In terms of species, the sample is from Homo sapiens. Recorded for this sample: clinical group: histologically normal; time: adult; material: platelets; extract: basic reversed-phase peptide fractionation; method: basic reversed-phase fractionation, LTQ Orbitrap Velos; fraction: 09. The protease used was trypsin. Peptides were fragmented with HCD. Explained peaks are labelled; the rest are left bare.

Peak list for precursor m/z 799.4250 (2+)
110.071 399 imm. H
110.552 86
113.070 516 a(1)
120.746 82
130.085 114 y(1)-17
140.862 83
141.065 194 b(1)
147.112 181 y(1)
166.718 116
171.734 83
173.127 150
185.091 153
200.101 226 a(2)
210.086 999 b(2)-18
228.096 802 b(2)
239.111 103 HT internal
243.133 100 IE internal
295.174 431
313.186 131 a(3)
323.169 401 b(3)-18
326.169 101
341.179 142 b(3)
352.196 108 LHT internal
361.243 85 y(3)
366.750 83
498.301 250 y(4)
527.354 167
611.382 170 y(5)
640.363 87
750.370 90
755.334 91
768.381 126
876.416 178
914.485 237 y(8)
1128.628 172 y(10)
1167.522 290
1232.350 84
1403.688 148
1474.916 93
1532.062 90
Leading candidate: [Carbamyl]-PSIETLSTDLHTIK
Confidence: firm, 99%
Modifications: carbamylation on the N-terminus
Formula: C69H116N18O25
Precursor mass error: -0.3 ppm
From protein: Arf-GAP with SH3 domain, ANK repeat and PH domain-containing protein 2 (ASAP2, O43150)
Neutral mass: 1596.835 Da